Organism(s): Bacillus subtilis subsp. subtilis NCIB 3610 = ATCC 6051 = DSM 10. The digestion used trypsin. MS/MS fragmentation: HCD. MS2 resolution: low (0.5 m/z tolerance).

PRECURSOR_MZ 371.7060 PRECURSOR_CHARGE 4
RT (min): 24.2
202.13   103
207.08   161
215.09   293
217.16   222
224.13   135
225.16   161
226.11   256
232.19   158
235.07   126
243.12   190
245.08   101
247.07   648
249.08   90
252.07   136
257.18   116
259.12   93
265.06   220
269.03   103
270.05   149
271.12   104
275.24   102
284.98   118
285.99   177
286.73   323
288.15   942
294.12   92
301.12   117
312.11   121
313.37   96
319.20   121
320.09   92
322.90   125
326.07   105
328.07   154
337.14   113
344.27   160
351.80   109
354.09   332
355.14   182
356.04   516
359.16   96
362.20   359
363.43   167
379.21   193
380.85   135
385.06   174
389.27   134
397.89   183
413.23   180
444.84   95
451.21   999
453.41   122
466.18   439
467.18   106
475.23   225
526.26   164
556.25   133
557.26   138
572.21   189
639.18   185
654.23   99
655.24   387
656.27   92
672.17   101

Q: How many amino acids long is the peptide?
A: 13 residues.

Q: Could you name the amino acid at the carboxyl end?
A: Arginine, written R.

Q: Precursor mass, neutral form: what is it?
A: Computed: 1482.795 Da. Method: (m/z − 1.00728) × 4.

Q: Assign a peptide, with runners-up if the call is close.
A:
1) KPKPDPNQLSFGR (0.99)

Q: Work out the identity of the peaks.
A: 215.09 (y(2)-NH3), 226.11 (b(2)), 232.19 (y(2)), 337.14 (b(3)-NH3), 354.09 (y(6)^2+ or b(3)), 379.21 (y(3)), 389.27 (b(7)^2+), 451.21 (b(4)), 453.41 (b(8)^2+), 466.18 (y(4)), 467.18 (y(4) M+1), 655.24 (b(12)^2+)